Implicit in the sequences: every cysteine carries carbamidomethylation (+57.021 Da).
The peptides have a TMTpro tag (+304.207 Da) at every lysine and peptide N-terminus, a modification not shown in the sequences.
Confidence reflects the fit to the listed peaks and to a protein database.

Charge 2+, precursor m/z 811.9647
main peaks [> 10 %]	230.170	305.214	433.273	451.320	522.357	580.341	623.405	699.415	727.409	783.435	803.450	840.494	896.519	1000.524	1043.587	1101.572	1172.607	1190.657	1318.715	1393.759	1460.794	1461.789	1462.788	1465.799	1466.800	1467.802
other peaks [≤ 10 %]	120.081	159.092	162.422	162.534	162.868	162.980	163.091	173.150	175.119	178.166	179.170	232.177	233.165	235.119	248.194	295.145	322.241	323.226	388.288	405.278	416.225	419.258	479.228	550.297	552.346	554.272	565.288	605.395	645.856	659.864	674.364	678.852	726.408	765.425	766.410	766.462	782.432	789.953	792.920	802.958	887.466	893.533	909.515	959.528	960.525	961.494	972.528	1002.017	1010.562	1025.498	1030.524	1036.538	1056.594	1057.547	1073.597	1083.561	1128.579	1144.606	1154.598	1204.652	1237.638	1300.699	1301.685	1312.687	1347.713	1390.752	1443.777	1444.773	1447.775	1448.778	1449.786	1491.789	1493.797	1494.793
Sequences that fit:
  QFFICTAK | almost certain, 99%
Mods: only the fixed ones
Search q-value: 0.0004
Species: Mus musculus
Measured neutral mass: 1621.915 Da
Peptide ends: one end was not made by the enzyme
Stretches of unproven order: none
Interpreted peaks:
  451.320 y1
  522.357 y2
  623.405 y3
  783.435 y4
  896.519 y5
  1043.587 y6
  1190.657 y7
  433.273 b1
  580.341 b2
  727.409 b3
  840.494 b4
  1000.524 b5
  1101.572 b6
  1172.607 b7
  605.395 y3-H2O
  765.425 y4-H2O
  766.410 y4-NH3
  1083.561 b6-H2O
  1154.598 b7-H2O
  405.278 a1
  552.346 a2
  699.415 a3
  972.528 a5
  802.958 precursor-H2O(2+)
  803.450 precursor-NH3(2+)
  295.145 int. FF
  120.081 imm(F)
  305.214 whole tag

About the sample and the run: Biological source: Mus musculus. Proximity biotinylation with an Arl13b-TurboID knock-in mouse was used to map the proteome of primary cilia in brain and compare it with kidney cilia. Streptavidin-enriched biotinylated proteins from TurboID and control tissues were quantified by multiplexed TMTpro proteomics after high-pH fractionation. Experimental condition: extract: streptavidin-enriched biotinylated proteins; fraction: fraction 11. Proteins were cut into peptides with trypsin. The fragments were produced by HCD.